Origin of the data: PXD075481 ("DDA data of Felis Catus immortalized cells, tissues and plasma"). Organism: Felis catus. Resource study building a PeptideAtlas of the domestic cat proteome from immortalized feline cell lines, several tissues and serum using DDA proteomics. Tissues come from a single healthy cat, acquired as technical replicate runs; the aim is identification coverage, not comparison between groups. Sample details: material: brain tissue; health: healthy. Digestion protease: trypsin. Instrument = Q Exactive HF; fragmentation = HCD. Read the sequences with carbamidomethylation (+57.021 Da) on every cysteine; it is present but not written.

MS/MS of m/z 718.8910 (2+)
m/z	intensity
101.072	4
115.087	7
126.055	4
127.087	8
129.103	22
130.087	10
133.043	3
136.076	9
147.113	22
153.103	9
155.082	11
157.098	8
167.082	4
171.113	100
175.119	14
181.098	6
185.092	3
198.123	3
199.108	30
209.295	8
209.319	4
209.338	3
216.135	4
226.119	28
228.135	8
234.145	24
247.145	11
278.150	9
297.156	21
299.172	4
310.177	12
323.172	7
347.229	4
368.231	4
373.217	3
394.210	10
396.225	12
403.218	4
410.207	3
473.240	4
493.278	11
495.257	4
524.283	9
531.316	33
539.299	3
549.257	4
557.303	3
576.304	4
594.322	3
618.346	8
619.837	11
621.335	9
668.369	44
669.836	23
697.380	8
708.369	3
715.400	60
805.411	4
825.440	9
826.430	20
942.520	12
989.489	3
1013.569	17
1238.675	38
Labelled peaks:
- imm Q, 101.07
- y1-H2O, 129.10
- y1-NH3, 130.09
- y1, 147.11
- internal-PS-CO, 157.10
- internal-PS-H2O, 167.08
- a2, 171.11
- b2-H2O, 181.10
- internal-PS, 185.09
- internal-PQ-CO, 198.12
- b2, 199.11
- y2-H2O, 216.14
- internal-PQ, 226.12
- internal-VQ, 228.14
- y2, 234.15
- b3-H2O, 278.15
- internal-PQA, 297.16
- internal-QAV, 299.17
- internal-PPQ, 323.17
- y3, 347.23
- internal-PPQA, 394.21
- internal-PQAV, 396.23
- internal-PPQAV, 493.28
- b5, 495.26
- internal-PQAVQ, 524.28
- y5, 531.32
- b6, 594.32
- y6, 618.35
- y12 2+, 619.84
- internal-PPQAVQ, 621.34
- y13 2+, 668.37
- y7, 715.40
- y8-H2O, 825.44
- y8-NH3, 826.43
- y9, 942.52
- y10, 1013.57
- y12, 1238.68
Matches: {"TPPQAVQPSPSLSK": "99%"}
Modified residues: none
Elemental formula: C63H105N17O21
Monoisotopic mass: 1435.7671 Da
Precursor mass error: +0.2 ppm
Share of listed intensity explained: 78%
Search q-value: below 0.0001
Protein: Trafficking protein particle complex 12 (TRAPPC12, A0ABI7VQ63)
Protein positions: 264-277
Species: Felis catus
Observed mass: 1435.767 Da
Order not shown by the fragments: P3-Q4, P10-S11